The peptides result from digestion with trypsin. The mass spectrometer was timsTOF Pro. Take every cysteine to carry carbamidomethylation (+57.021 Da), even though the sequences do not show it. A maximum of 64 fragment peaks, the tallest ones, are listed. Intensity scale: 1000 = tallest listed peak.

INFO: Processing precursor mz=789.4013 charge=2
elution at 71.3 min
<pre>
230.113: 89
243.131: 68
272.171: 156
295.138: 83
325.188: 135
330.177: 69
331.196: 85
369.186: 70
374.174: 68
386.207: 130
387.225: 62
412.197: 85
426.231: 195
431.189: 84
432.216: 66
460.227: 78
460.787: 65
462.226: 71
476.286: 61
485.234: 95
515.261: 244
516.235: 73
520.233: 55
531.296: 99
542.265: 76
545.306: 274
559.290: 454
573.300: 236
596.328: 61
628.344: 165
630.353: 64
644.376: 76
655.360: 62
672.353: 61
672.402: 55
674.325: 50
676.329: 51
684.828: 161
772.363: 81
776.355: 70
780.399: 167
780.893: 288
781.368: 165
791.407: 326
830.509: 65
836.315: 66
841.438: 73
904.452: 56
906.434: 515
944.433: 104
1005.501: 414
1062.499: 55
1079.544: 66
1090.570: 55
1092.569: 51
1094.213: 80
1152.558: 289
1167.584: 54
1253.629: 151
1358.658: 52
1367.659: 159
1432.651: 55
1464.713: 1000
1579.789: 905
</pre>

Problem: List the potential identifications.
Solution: LPNTFVDYIENPR
Certainty: 99%

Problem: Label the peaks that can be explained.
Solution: y2 = 272.17, b3 = 325.19, y3-NH3 = 369.19, b4 = 426.23, y4 = 515.26, a5 = 545.31, internal PNTFV = 559.29, b5 = 573.30, y5 = 628.34, p-H2O++ = 780.40, p-NH3++ = 780.89, y6 = 791.41, y7 = 906.43, y8 = 1005.50, y9 = 1152.56, y10 = 1253.63, y11 = 1367.66, y12 = 1464.71

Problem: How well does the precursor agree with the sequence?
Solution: The m/z calculates to 789.4016, so the error is -0.3 ppm.

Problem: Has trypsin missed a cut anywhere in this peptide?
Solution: There are none.

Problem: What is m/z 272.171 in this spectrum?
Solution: At m/z 272.171 the ion is y2, which denotes the last 2 residues (PR), charge 1+.

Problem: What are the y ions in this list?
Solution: y2, y4, y5, y6, y7, y8, y9, y10, y11 and y12.